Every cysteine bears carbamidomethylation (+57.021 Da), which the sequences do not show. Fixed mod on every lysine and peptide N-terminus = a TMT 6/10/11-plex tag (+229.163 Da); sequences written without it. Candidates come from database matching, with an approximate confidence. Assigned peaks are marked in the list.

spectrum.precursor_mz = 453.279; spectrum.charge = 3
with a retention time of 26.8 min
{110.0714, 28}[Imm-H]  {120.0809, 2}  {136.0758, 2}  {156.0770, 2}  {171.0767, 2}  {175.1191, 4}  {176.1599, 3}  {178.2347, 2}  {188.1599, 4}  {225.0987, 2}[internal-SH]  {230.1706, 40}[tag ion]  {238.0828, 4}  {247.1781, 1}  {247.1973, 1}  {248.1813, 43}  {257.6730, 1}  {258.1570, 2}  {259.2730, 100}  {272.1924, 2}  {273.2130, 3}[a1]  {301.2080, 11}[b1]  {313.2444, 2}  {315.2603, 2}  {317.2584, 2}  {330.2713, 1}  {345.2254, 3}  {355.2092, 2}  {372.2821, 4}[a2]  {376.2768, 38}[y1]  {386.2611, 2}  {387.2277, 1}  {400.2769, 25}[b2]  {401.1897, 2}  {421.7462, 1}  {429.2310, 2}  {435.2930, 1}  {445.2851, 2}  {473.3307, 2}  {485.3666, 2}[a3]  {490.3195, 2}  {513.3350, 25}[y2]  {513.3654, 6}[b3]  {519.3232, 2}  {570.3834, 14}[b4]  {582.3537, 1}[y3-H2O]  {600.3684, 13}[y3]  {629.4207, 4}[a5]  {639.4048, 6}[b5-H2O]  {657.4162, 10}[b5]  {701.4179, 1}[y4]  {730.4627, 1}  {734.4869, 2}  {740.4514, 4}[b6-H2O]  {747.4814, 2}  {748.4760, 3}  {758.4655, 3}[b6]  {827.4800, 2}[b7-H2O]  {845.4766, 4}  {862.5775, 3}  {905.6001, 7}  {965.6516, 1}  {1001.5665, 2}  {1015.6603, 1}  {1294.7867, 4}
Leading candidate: AVIGSTSHK (confidence 99%)
Theoretical neutral mass: 1356.8131 Da | Share of listed intensity explained: 51% | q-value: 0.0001 | Protein: UDP-glucose 6-dehydrogenase TuaD (tuaD, O32271) | Protein positions: 169-177 | Species: Bacillus subtilis | Residues the ladder does not order: none

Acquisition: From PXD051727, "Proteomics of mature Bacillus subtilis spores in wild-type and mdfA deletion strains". Derived from Bacillus subtilis PY79. Experimental condition: strain: PY79; material: mature spores; extract: high pH reversed-phase peptide fraction; fraction: 6. Digestion enzyme: trypsin. Tandem mass spectra were obtained on Orbitrap Fusion.